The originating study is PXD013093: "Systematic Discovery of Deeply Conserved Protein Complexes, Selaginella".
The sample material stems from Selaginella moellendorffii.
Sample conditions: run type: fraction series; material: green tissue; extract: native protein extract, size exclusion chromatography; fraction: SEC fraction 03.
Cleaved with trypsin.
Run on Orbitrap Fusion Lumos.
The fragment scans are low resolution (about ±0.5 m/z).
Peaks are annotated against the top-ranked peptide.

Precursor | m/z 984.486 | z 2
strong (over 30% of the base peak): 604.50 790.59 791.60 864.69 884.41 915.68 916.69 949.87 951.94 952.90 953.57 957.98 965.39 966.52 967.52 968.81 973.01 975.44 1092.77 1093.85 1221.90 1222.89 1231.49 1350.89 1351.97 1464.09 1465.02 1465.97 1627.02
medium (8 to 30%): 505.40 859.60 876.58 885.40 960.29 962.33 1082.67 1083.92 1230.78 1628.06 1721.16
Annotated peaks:
1464.09: y12
1350.89: y11
864.69: y7
1221.90: y10
1465.02: y12 isotope
1092.77: y9
1351.97: y11 isotope
1222.89: y10 isotope
1093.85: y9 isotope
975.44: prec-H2O++
604.50: y5
1627.02: y13
859.60: b8-NH3
1721.16: b15
505.40: b5
876.58: b8
1628.06: y13 isotope
What it could be:
#1 VGNAYLEEIDM(ox)LQEVTK, confident
Cleavages seen: 8 of 16 | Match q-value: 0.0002 | Precursor neutral mass: 1966.957 Da | Order taken from the database: V1-A4, I9-D10, M11-L12, Q13-V15, T16-K17